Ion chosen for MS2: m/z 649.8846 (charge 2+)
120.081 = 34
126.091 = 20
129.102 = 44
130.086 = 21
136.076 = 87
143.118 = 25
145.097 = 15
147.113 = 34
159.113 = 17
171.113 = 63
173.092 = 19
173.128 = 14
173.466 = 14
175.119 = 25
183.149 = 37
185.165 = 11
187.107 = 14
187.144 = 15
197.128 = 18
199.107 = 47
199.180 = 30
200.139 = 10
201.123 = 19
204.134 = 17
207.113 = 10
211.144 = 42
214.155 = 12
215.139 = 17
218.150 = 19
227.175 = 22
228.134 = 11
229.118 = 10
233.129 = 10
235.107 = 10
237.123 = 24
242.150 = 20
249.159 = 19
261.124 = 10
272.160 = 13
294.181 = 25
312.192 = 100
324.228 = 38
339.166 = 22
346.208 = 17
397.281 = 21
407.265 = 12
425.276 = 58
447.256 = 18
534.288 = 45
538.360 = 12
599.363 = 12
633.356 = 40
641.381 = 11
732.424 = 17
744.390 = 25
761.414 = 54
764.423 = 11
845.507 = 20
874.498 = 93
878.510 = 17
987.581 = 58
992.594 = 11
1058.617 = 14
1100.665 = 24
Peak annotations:
129.102: y1-H2O
130.086: y1-NH3
147.113: y1
159.113: VS-CO internal
171.113: a2
183.149: PL-CO internal
187.107: VS internal
199.107: b2
199.180: LL-CO internal
200.139: y2-H2O
201.123: y2-NH3
211.144: PL internal
214.155: IQ-CO internal
218.150: y2
227.175: LL internal
228.134: QV internal
242.150: IQ internal
272.160: y3-NH3
294.181: b3-H2O
312.192: b3
324.228: PLL internal
346.208: y4
397.281: a4
407.265: b4-H2O
425.276: b4
447.256: y5
534.288: y6
538.360: b5
599.363: y12++
633.356: y7
744.390: y8-NH3
761.414: y8
874.498: y9
987.581: y10
1100.665: y11
Ranking:
1) TPLLIQVSTGAAK [99%]
Bonds covered: 11 of 12
Observed mass: 1297.755 Da
Stretches of unproven order: G10-A11

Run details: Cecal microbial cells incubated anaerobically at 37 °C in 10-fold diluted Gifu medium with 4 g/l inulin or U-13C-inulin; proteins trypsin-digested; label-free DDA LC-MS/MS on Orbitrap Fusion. The protein sample was treated with trypsin for digestion. The mass spectrometer used was Orbitrap Fusion, with HCD as the fragmentation method.